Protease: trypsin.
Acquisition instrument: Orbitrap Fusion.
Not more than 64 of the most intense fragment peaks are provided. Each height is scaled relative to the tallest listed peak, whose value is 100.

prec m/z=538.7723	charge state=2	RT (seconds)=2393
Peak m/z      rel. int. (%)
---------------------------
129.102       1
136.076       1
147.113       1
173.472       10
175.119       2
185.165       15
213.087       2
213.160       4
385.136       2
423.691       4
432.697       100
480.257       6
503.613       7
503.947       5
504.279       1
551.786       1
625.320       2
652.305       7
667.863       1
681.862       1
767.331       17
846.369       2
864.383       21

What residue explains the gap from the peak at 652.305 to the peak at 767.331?
For a gap of 115.026, the match is asparagine (N) with deamidation, with residue mass 115.027.

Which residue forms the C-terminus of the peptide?
That is arginine (R).

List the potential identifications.
VIPN(deam)GDGTFR
Est. probability: 0.99

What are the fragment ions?
175.12 is y1; 480.26 is y4; 652.31 is y6; 767.33 is y7; 864.38 is y8; 432.70 is y8^2; 213.16 is b2; 846.37 is y8-18; 423.69 is y8-18^2; 185.17 is a2; 213.09 is int(PN(deam)); 385.14 is int(PN(deam)GD)

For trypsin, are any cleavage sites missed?
None present.

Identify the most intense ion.
m/z 432.697 is identified as y8^2, representing the last 8 residues (PNGDGTFR), charge 2+.

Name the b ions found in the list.
b2.